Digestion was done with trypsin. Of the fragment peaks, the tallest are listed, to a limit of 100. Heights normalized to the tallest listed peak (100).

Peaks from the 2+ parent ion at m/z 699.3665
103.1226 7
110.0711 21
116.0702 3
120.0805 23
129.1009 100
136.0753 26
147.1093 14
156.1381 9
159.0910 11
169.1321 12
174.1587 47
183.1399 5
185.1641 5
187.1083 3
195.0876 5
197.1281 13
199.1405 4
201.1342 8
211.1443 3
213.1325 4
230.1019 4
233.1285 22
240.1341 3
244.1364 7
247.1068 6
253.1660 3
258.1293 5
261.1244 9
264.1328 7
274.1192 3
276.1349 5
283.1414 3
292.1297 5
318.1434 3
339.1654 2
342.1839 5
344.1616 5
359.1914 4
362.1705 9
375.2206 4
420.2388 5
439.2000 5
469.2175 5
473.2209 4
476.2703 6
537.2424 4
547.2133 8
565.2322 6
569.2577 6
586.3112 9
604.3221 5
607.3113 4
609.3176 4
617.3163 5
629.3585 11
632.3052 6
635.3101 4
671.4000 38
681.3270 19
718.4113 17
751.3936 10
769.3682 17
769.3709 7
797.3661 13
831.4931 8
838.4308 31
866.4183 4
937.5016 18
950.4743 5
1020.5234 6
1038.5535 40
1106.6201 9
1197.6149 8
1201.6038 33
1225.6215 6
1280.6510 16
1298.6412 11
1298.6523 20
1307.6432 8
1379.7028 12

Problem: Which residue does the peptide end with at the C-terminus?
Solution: K, lysine.

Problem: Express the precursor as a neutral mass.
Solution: 1396.718 Da, which is the difference m/z − 1.00728 multiplied by 2.

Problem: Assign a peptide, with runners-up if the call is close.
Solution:
1. VPYTVSFQSLEK (confidence 99%)

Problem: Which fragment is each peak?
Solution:
  129.1009 y1-18
  1038.5535 y9
  1201.6038 y10
  838.4308 y7
  136.0753 imm. Y
  120.0805 imm. F
  1298.6523 y11
  937.5016 y8
  1280.6510 y11-18
  197.1281 b2
  169.1321 a2
  751.3936 y6
  362.1705 int(PYT)
  586.3112 y5-18
  476.2703 y4
  1020.5234 y9-18
  604.3221 y5
  344.1616 int(PYT-18)
  342.1839 b3-18

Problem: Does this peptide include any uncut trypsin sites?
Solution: It has none.